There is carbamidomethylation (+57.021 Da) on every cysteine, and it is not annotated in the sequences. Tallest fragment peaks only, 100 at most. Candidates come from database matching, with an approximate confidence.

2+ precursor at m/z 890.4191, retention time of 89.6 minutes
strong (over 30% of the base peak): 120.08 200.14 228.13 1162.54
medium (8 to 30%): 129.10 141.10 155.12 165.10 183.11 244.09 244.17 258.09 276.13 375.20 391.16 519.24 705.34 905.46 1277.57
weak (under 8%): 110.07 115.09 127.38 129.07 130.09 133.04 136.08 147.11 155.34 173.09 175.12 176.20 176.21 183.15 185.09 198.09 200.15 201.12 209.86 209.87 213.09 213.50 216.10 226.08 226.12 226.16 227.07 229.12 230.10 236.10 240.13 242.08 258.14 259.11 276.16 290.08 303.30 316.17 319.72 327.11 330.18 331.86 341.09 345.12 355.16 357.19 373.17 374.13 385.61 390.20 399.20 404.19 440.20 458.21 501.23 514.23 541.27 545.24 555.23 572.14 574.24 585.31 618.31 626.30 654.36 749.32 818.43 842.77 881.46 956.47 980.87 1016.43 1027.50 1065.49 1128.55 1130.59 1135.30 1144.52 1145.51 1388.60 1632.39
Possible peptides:
#1 NIFQDPCSLSVENEK | high
Modified residues: only the fixed ones | Share of listed intensity explained: 61% | Backbone bonds with an ion: 12 of 14 | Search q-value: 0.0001 | Measured neutral mass: 1778.824 Da | Order taken from the database: N1-I2, D5-P6
What each peak is: 120.08 -> imm F | 129.10 -> y1-H2O | 130.09 -> y1-NH3 | 133.04 -> imm C(cam) | 147.11 -> y1 | 183.11 -> internal SL-H2O | 185.09 -> internal DP-CO | 200.14 -> a2 | 201.12 -> internal SL | 213.09 -> internal DP | 216.10 -> internal QD-CO | 228.13 -> b2 | 229.12 -> internal VE | 230.10 -> internal PC-CO | 244.09 -> internal QD | 258.09 -> internal PC | 258.14 -> y2-H2O | 276.13 -> internal FQ | 276.16 -> y2 | 327.11 -> internal PCS-H2O | 345.12 -> internal PCS | 357.19 -> b3-H2O | 373.17 -> y3-NH3 | 375.20 -> b3 | 390.20 -> y3 | 391.16 -> internal FQD | 458.21 -> internal PCSL | 501.23 -> y4-H2O | 519.24 -> y4 | 545.24 -> internal PCSLS | 618.31 -> y5 | 705.34 -> y6 | 818.43 -> y7 | 905.46 -> y8 | 1065.49 -> y9 | 1277.57 -> y11 | 1388.60 -> y12-NH3

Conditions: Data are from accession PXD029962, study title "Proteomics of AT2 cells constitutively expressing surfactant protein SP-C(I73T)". Organism of origin: Mus musculus. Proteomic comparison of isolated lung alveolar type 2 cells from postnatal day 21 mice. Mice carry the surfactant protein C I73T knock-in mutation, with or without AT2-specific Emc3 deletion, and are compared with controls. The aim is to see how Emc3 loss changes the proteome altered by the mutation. Experimental condition: strain: C57BL/6J; material: isolated lung alveolar type 2 cells; genotype: Sftpc I73T knock-in (I73T/CreERT). The peptides result from digestion with trypsin. Instrument: Q Exactive HF, HCD.